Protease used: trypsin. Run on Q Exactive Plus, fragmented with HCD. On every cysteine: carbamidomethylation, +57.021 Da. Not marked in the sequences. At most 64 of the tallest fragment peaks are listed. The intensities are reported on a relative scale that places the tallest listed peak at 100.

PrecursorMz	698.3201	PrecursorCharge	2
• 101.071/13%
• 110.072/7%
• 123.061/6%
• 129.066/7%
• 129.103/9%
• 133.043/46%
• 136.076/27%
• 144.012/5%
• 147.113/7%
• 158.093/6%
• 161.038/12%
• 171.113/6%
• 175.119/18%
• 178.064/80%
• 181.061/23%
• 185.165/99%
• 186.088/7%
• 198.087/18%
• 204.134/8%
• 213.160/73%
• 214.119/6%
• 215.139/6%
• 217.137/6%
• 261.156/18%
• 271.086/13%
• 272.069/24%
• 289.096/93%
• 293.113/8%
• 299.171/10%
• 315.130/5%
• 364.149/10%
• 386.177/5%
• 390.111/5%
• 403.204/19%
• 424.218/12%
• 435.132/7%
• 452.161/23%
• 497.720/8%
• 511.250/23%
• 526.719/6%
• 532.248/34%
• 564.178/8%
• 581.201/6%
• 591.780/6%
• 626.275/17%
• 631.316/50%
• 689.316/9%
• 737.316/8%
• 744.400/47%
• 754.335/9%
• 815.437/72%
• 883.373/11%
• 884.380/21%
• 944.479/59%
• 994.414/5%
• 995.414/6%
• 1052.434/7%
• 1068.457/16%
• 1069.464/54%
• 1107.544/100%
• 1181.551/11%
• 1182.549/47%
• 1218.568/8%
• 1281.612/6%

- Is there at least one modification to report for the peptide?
  No, none to report.

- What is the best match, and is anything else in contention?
  * CQYEALVENNR (99%)

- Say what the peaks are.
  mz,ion
175.119,y1
403.204,y3
532.248,y4
631.316,y5
744.400,y6
815.437,y7
944.479,y8
1107.544,y9
289.096,b2
452.161,b3
581.201,b4
158.093,y1-NH3
386.177,y3-NH3
1218.568,y10-NH3
271.086,b2-H2O
272.069,b2-NH3
435.132,b3-NH3
564.178,b4-NH3
133.043,a1
689.316,precursor-H2O++
293.113,YE internal
364.149,YEA internal
101.071,immonium Q
136.076,immonium Y
Further peaks fit a co-eluting peptide: IVLGQEQDSYGGK/2 at m/z 697.35, with y1 147.113, y2 204.134, b2 213.160, y3 261.156, y4 424.218, y5 511.250, y6 626.275, y7 754.335, y10 1068.457, y11 1181.551